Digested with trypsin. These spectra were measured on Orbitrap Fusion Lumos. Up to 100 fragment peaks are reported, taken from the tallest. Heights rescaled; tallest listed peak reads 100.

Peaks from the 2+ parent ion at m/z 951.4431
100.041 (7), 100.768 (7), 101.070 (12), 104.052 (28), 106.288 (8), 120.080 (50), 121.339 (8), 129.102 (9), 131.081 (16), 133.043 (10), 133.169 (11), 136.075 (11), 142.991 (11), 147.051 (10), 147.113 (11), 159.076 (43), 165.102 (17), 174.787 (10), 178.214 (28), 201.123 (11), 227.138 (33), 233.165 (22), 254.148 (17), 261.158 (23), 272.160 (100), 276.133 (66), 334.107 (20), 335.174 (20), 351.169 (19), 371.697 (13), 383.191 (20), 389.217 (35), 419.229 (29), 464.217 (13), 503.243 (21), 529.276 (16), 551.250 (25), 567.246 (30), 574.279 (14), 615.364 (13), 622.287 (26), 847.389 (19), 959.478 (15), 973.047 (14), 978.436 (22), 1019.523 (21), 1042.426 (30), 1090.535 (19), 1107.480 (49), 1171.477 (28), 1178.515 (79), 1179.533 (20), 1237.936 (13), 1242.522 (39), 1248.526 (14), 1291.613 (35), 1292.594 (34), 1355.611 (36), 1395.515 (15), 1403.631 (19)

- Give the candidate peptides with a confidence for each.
    SALFQLAEM(ox)C(cam)LASEGMK, confident

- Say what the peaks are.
  b3 = 272.160; y11-CH4SO = 1178.515; immonium F = 120.080; y10-CH4SO = 1107.480; b2 = 159.076; y11 = 1242.522; y12 = 1355.611; int(LFQ) = 389.217; y9 = 1042.426; b4 = 419.229; immonium M = 104.052; y10 = 1171.477; y6 = 622.287; y5 = 551.250; y9-CH4SO = 978.436; y3 = 335.174; b3-H2O = 254.148; b5-H2O = 529.276; a2 = 131.081; y4 = 464.217; immonium Q = 101.070; y1 = 147.113; immonium C(cam) = 133.043; y1-H2O = 129.102

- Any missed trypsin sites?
  The peptide contains none.